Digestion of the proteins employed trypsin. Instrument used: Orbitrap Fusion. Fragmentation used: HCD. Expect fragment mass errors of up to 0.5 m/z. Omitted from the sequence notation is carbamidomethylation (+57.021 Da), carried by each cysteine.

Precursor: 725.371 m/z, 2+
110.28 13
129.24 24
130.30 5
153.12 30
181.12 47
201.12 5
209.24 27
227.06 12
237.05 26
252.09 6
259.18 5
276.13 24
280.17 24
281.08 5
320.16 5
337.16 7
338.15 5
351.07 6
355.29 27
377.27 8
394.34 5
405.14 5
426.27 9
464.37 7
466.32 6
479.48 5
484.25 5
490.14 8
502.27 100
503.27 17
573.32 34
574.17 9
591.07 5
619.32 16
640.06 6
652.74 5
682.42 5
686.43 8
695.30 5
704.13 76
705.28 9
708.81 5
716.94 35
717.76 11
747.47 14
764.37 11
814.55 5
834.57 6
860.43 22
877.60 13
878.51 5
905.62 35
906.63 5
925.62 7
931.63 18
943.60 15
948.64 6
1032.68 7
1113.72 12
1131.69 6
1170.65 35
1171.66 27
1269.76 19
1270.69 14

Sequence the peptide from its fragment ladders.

A neutral mass of 1448.727 Da follows from the precursor at m/z 725.371 with charge 2+.

y series | from C-terminus | start H2O + H+ (19.018):
y2 276.13: +257.11 = a gap that fits A + W, or C(+57.02) + P, or E + K/Q, or R + T (order open)
y3 405.14: +129.01 = E
y4 502.27: +97.13 = P
y5 573.32: +71.05 = A
y6 686.43: +113.11 = L/I
y7 814.55: +128.12 = K/Q
y8 943.60: +129.05 = E
y10 1113.72: +170.12 = a gap that fits A + V, or G + L/I (order open)
y11 1170.65: +56.93 = G
y12 1269.76: +99.11 = V
Intact peptide (MH+) less the final y ion: 179.97 = an unread stretch

Take a proton (1.007) as the start and read the b series from the N-terminus:
b(n) 181.12: +180.11 = an unread stretch
b(n) 280.17: +99.05 = V
b(n) 337.16: +56.99 = G
b(n) 394.34: +57.18 = G
b(n) 764.37: +370.03 = an unread stretch
b(n) 877.60: +113.23 = L/I
b(n) 948.64: +71.04 = A

Given the precursor mass, the b ion at 394.34 and the y ion at 943.60 break bonds that are 112.80 apart: L/I

So far the sequence reads [180.11 Da]VGGLE(K/Q)LAPE[257.11 Da], with masses in place of the unread parts. Each L may be isoleucine.

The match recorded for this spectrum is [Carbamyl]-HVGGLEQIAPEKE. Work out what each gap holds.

180.11 Da is [Carbamyl]-H, whose residues add up to 180.065.
257.11 Da is KE, whose residues add up to 257.138.
Whole peptide: calculated 1448.726 Da, measured 1448.727.

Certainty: 0.90
Matched peaks:
* 276.13 = y2
* 405.14 = y3
* 502.27 = y4
* 573.32 = y5
* 686.43 = y6
* 814.55 = y7
* 943.60 = y8
* 1113.72 = y10
* 1170.65 = y11
* 1269.76 = y12
* 181.12 = b1
* 280.17 = b2
* 337.16 = b3
* 394.34 = b4
* 764.37 = b7
* 877.60 = b8
* 948.64 = b9
* 259.18 = y2-NH3
* 484.25 = y4-H2O
* 925.62 = y8-H2O
* 320.16 = b3-NH3
* 747.47 = b7-NH3
* 860.43 = b8-NH3
* 153.12 = a1
* 252.09 = a2
* 110.28 = imm. H
* 503.27 = y4 isotope
* 574.17 = y5 isotope
* 878.51 = b8 isotope
* 1171.66 = y11 isotope
* 1270.69 = y12 isotope